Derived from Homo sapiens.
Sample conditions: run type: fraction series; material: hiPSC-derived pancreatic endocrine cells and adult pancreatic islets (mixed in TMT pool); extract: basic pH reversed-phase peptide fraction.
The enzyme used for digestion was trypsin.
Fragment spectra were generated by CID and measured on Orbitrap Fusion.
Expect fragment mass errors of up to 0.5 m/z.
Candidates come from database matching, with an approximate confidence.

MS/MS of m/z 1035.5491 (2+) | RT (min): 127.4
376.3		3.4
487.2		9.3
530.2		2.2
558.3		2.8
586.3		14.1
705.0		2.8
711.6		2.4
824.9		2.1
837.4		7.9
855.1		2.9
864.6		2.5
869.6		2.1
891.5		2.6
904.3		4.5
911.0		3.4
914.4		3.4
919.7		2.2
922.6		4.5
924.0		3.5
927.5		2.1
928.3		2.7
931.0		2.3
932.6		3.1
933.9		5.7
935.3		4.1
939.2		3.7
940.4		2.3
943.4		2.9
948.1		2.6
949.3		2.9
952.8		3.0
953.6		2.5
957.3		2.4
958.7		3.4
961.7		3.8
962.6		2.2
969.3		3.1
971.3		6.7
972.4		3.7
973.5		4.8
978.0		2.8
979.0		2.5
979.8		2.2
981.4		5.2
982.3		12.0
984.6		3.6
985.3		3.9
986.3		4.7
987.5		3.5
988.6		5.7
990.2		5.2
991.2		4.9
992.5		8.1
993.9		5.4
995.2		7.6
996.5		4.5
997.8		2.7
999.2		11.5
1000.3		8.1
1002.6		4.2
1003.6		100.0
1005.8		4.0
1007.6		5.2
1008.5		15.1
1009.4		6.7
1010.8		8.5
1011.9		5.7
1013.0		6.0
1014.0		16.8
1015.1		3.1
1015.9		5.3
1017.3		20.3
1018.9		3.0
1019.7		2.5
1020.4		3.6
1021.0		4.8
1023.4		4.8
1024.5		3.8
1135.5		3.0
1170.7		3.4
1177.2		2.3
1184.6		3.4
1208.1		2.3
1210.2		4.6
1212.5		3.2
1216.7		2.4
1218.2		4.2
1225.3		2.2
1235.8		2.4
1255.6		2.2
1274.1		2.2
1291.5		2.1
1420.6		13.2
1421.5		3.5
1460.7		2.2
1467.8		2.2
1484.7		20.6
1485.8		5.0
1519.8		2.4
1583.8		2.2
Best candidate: (tmt)-AWVPINNC(cam)YLM(ox)SK(tmt) (prob. 90%)
PTMs: a TMT 6/10/11-plex tag on the N-terminus, carbamidomethylation on C8, oxidation on M11 and a TMT 6/10/11-plex tag on K13 | Molecular formula: C88[13C]8H150N20[15N]2O24S2 | Theoretical neutral mass: 2069.0844 Da | Matched intensity: 11% | Bonds covered: 5 of 12 | From protein: MYND-type zinc finger-containing chromatin reader ZMYND8 (ZMYND8, Q9ULU4) | Order not fixed by the main ion series: A1-W2, P4-C8, Y9-L10, M11-S12
Annotated peaks:
- y(1), 376.3
- y(10), 1484.7
- y(11), 1583.8
- b(2), 487.2
- b(3), 586.3
- b(8), 1184.6
- b(10), 1460.7
- a(3), 558.3
- y(10) M+1, 1485.8